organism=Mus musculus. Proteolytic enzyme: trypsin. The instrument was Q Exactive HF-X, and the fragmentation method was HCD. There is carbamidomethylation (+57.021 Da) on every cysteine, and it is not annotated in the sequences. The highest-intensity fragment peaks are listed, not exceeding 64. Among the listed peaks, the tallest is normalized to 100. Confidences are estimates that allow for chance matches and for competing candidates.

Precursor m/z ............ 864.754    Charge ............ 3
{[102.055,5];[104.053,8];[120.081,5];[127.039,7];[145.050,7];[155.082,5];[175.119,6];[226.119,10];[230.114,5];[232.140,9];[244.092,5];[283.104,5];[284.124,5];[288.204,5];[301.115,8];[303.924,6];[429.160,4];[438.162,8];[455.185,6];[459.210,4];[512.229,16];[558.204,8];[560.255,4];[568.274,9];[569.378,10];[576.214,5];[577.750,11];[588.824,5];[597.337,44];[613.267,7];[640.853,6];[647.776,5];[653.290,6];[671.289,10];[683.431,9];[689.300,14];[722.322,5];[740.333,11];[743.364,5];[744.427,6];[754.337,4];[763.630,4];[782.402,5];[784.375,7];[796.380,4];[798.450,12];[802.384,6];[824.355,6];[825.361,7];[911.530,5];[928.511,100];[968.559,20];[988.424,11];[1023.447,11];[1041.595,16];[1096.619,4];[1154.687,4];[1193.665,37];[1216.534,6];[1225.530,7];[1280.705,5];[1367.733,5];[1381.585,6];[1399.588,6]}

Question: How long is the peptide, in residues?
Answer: Its length is 25 residues.

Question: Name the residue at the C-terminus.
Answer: Residue: arginine (R).

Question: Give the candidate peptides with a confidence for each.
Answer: TQAQHSSPGEMASSPQGLDNPALLR
Assignment confidence: confident

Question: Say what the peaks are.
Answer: 102.055 is immonium E; 104.053 is immonium M; 155.082 is internal-PG; 175.119 is y1; 226.119 is internal-PQ; 230.114 is b2; 284.124 is b3-NH3; 288.204 is y2; 512.229 is b10²⁺; 569.378 is y5; 577.750 is b11²⁺; 588.824 is y11-NH3²⁺; 597.337 is y11²⁺; 613.267 is b12²⁺; 640.853 is y12²⁺; 647.776 is b13-H2O²⁺; 722.322 is b7-H2O; 740.333 is b7; 798.450 is y7; 911.530 is y8; 968.559 is y9; 1023.447 is b10; 1096.619 is y10; 1193.665 is y11; 1225.530 is b12; 1280.705 is y12; 1367.733 is y13; 1381.585 is b14-H2O; 1399.588 is b14

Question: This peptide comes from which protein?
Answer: Protein DDI1 homolog 2 (Ddi2, A2ADY9), residues 115 to 139.

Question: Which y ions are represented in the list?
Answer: y1, y2, y5, y7, y8, y9, y10, y11, y12 and y13.